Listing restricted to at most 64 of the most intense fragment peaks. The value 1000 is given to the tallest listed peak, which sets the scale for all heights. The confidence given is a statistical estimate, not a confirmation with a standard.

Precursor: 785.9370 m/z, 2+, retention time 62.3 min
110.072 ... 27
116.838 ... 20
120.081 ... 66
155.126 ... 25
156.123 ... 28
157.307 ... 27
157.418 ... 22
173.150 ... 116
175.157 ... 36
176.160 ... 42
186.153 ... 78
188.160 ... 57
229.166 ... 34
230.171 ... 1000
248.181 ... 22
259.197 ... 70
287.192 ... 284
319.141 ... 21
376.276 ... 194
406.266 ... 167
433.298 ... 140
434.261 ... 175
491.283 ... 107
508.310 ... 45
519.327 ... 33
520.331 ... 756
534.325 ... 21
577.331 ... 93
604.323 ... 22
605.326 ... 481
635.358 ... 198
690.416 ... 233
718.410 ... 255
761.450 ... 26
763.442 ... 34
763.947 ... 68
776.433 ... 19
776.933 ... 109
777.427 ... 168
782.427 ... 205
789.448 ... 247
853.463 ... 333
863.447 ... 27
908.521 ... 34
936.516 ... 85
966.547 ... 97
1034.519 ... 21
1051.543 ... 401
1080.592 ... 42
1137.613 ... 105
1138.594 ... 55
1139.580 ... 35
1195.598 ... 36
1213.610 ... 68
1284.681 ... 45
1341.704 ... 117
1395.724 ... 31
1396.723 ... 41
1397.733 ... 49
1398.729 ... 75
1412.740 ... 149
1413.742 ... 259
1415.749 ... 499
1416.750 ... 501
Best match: (tmt)-GFGNIAFDSGK(tmt)
Confidence: 0.99
Theoretical neutral mass: 1569.8557 Da
Mass error: +2.4 ppm
Explained intensity: 70%
Backbone bonds with an ion: 10 of 10
Protein match: Fibrinogen beta chain (fgb, I3K9D6)
Position in protein: 324-334
Precursor neutral mass: 1569.859 Da
Residues whose order the peaks leave open: none
Assigned peaks: 120.081 [immonium F], 230.171 [cleaved tag], 259.197 [a1], 287.192 [b1], 319.141 [internal FGN], 376.276 [y1], 406.266 [a2], 433.298 [y2], 434.261 [b2], 491.283 [b3], 520.331 [y3], 577.331 [a4], 605.326 [b4], 635.358 [y4], 690.416 [a5], 718.410 [b5], 761.450 [a6], 776.933 [precursor-H2O^2], 777.427 [precursor-NH3^2], 782.427 [y5], 789.448 [b6], 853.463 [y6], 908.521 [a7], 936.516 [b7], 966.547 [y7], 1034.519 [b8-NH3], 1051.543 [b8], 1080.592 [y8], 1137.613 [y9], 1195.598 [b10], 1284.681 [y10]

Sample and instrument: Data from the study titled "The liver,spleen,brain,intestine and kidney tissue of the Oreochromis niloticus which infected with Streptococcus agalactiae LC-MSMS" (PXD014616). Material from Oreochromis niloticus niloticus was analysed. Recorded for this sample: fraction: 5. Proteolysis: trypsin. The fragmentation method was HCD, and the measurements were made on Q Exactive.